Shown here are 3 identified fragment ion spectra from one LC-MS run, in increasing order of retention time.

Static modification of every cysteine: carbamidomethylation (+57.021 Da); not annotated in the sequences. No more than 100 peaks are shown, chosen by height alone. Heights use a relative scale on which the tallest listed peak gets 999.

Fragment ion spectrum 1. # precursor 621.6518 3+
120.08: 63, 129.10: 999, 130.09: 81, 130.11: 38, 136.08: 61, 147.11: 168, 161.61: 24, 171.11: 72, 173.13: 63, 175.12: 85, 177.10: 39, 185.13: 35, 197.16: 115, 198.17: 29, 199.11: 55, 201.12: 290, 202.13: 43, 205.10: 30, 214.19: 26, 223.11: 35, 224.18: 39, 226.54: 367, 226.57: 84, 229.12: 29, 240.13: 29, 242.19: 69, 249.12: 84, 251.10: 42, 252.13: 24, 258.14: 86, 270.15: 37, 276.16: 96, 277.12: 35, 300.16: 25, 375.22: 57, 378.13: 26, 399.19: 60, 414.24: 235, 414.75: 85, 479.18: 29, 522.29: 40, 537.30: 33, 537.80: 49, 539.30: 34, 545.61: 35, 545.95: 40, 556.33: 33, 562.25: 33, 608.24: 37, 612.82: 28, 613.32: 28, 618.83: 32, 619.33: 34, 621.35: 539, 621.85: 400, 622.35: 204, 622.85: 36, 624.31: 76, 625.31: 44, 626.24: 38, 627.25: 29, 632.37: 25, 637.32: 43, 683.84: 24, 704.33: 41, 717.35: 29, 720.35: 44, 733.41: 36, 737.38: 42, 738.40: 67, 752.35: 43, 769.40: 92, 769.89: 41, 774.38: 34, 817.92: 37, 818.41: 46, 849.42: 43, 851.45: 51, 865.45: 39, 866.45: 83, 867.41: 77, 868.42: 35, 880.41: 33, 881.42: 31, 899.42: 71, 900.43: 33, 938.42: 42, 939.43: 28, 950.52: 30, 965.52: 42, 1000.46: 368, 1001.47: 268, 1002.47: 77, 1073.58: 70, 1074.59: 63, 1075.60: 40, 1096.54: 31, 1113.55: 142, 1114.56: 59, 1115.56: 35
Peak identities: 129.10 = y1-H2O, 201.12 = a2, 147.11 = y1, 769.40 = y14(2+), 130.09 = y1-NH3, 1073.58 = y10, 242.19 = y2-H2O, 136.08 = Imm-Y, 818.41 = y15(2+) isotope, 202.13 = a2 isotope, 769.89 = y14(2+) isotope, 545.95 = y15(3+) isotope, 865.45 = y16-H2O(2+), 130.11 = y1-H2O isotope, 817.92 = y15(2+), 733.41 = y7, 545.61 = y15(3+), 619.33 = y11(2+) isotope, 537.30 = y10(2+), 618.83 = y11(2+), 229.12 = b2, 632.37 = y6
What it could be:
1. DLPTAEYPDKTDGVTLK: high

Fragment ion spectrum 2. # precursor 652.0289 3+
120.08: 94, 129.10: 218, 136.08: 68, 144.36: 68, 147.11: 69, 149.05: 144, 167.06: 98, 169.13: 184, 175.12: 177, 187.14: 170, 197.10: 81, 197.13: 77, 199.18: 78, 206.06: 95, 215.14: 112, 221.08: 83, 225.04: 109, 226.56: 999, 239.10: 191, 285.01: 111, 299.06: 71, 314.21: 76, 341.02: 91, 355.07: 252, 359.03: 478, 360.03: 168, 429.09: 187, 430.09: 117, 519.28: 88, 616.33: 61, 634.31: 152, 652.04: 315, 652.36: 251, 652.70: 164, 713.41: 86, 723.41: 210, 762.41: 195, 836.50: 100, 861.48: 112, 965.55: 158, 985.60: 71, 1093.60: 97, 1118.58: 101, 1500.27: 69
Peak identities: 723.41 = b7, 762.41 = y7, 175.12 = y1, 965.55 = b9, 634.31 = y6, 861.48 = y8, 1118.58 = y10, 836.50 = b8, 1093.60 = b10, 519.28 = y5, 197.10 = b2-NH3, 616.33 = y11(2+)
What it could be:
1. GRPLDAIIEQVKDGSTVR: fairly high

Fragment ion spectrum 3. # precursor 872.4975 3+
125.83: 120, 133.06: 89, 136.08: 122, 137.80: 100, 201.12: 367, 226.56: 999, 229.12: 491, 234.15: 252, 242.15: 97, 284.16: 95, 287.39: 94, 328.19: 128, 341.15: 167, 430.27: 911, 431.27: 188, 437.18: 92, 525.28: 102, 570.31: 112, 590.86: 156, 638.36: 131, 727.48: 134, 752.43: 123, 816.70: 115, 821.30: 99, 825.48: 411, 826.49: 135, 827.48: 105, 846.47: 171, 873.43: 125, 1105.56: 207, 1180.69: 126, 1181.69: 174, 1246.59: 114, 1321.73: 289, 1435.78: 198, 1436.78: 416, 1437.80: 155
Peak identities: 430.27 = y4, 229.12 = b2, 825.48 = b7, 201.12 = a2, 1321.73 = b13, 234.15 = y2, 1435.78 = b14, 431.27 = y4 isotope, 1181.69 = y12 isotope, 341.15 = internal-PAGD, 590.86 = y12(2+), 826.49 = b7 isotope, 727.48 = y7, 328.19 = b3, 1180.69 = y12, 570.31 = b5, 242.15 = internal-GLA, 284.16 = internal-PVS
What it could be:
1. DLVELVRPGTGLANPAGDLALIPVSK: fairly high

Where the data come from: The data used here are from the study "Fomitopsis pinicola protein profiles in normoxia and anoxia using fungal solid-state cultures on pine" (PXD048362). This sample is of Fomitopsis pinicola origin. Proteins were digested with trypsin. MS instrument: Orbitrap Exploris 480.